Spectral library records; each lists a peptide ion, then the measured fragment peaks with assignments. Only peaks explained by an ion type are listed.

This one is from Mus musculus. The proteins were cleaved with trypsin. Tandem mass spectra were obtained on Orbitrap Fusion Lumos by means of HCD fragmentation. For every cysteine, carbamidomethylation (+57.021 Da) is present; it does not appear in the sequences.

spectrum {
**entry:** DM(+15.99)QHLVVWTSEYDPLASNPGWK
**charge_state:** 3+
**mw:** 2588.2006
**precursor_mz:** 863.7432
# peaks
- 129.102=32 = y1-H2O
- 136.076=144 = Imm-Y
- 159.092=118 = Imm-W
- 183.151=73 = PL-CO internal
- 189.087=38 = TS internal
- 211.145=67 = PL internal
- 217.083=104 = SE internal
- 282.181=41 = PLA internal
- 286.155=33 = VW internal
- 390.130=27 = EYD-H2O internal
- 408.142=27 = EYD internal
- 485.263=490 = y9++
- 487.268=249 = y4
- 495.175=65 = SEYD internal
- 513.249=65 = b8++
- 528.192=29 = b4
- 554.767=37 = b9-H2O++
- 563.770=83 = b9++
- 598.285=58 = b10-H2O++
- 601.311=86 = y5
- 641.277=99 = b5
- 662.806=60 = b11-H2O++
- 688.344=268 = y6
- 740.344=248 = b6
- 759.382=324 = y7
- 801.844=27 = b13-H2O++
- 839.411=495 = b7
- 872.470=149 = y8
- 961.492=26 = b8-CH4SO
- 969.519=1000 = y9
- 997.493=41 = a8
- 1025.493=240 = b8
- 1084.546=376 = y10
- 1108.519=62 = b9-H2O
- 1126.538=160 = b9
- 1195.553=46 = b10-H2O
- 1213.564=27 = b10
- 1247.617=181 = y11
- 1324.600=63 = b11-H2O
- 1342.617=126 = b11
- 1376.642=31 = y12
- 1463.689=55 = y13
- 1505.682=44 = b12
- 1620.703=153 = b13
}
P(correct): 99%

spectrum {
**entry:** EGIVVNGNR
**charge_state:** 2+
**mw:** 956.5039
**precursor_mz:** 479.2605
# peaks
- 169.061=74 = b2-H2O
- 175.119=102 = y1
- 187.071=323 = b2
- 300.155=221 = b3
- 346.185=132 = y3
- 381.214=162 = b4-H2O
- 443.199=144 = y4-NH3
- 460.228=794 = y4
- 470.752=234 = p-NH3++
- 542.269=104 = y5-NH3
- 559.296=1000 = y5
- 658.364=818 = y6
}
P(correct): 99%

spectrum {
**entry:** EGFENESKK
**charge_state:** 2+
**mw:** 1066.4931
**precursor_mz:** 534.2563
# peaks
- 120.081=127 = Imm-F
- 129.102=91 = y1-H2O
- 130.086=22 = y1-NH3
- 147.113=70 = y1
- 187.071=32 = b2
- 275.210=32 = y2
- 362.241=80 = y3
- 441.227=58 = y7++
- 469.731=113 = y8++
- 491.288=43 = y4
- 525.250=1000 = p-H2O++
- 588.295=38 = y5-NH3
- 605.329=159 = y5
- 688.263=47 = b6-H2O
- 717.350=32 = y6-NH3
- 734.370=143 = y6
- 881.435=70 = y7
- 938.452=36 = y8
}
P(correct): 99%

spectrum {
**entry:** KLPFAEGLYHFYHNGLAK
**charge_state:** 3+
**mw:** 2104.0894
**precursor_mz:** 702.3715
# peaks
- 110.071=19 = Imm-H
- 120.080=41 = Imm-F
- 129.103=496 = y1-H2O
- 130.086=18 = y1-NH3
- 136.075=36 = Imm-Y
- 147.112=36 = y1
- 214.190=21 = a2
- 217.133=82 = PF-CO internal
- 218.151=27 = y2
- 224.176=30 = b2-H2O
- 225.161=27 = b2-NH3
- 242.188=123 = b2
- 245.129=40 = PF internal
- 316.164=47 = PFA internal
- 445.207=39 = PFAE internal
- 475.241=21 = y8++
- 502.302=33 = y5
- 543.779=30 = y9++
- 578.813=36 = b10++
- 615.315=30 = PFAEGL internal
- 621.980=363 = y16+++
- 625.311=39 = y10++
- 639.356=63 = y6
- 696.687=28 = p-NH3+++
- 710.362=42 = y12++
- 774.874=85 = y13++
- 802.420=88 = y7
- 810.405=269 = y14++
- 883.936=146 = y15++
- 923.464=73 = y16-H2O++
- 932.467=1000 = y16++
- 949.482=91 = y8
- 979.996=27 = b17++
- 989.008=71 = y17++
- 989.511=129 = y17++ M+1
- 1086.548=85 = y9
- 1249.616=67 = y10
- 1419.723=52 = y12
- 1548.758=26 = y13
}
P(correct): 99%

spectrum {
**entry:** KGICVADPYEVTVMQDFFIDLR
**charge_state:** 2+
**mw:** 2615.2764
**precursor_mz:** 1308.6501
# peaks
- 175.119=46 = y1
- 288.204=291 = y2
- 299.207=46 = b3
- 403.229=52 = y3
- 459.242=40 = b4
- 558.310=115 = b5
- 629.348=96 = b6
- 663.378=38 = y5
- 726.371=32 = b7-H2O
- 744.374=1000 = b7
- 810.451=140 = y6
- 1004.490=49 = b9
- 1053.547=53 = y8
- 1133.547=48 = b10
- 1184.578=151 = y9
- 1232.619=67 = b11
- 1283.636=44 = y10
- 1299.650=50 = p-H2O++
- 1300.131=119 = p-NH3++
- 1384.699=120 = y11
- 1432.721=62 = b13
- 1483.770=70 = y12
- 1872.944=321 = y15
}
P(correct): 99%